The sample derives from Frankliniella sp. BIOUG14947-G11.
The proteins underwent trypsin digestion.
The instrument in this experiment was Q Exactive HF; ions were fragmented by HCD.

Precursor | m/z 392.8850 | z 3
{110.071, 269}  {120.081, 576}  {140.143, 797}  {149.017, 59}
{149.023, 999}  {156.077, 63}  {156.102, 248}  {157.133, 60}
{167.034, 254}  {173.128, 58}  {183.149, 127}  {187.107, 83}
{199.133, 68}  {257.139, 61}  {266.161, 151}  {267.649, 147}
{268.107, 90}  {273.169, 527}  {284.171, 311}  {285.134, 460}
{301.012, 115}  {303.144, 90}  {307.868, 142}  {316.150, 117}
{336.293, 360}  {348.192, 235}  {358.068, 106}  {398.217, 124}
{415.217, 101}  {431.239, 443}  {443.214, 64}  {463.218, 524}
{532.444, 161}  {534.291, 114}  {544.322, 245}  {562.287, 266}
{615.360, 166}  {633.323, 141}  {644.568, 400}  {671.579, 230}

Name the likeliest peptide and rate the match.
1) FK[Lactyl]DVAIFHK, 90%

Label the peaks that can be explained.
110.071,imm. H
120.081,imm. F
266.161,y2-H2O
284.171,y2
348.192,b2
398.217,internal-IFH
415.217,internal-K[Lactyl]DV
431.239,y3
463.218,b3
534.291,a4
544.322,y4
562.287,b4
615.360,y5
633.323,b5

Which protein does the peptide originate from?
Allergen Cr-PI-like (LOC113204018, A0A6J1S6G5, Frankliniella occidentalis), residues 692 to 700.

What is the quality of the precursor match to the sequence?
That is an error of -0.6 ppm, since the calculated m/z is 392.8852.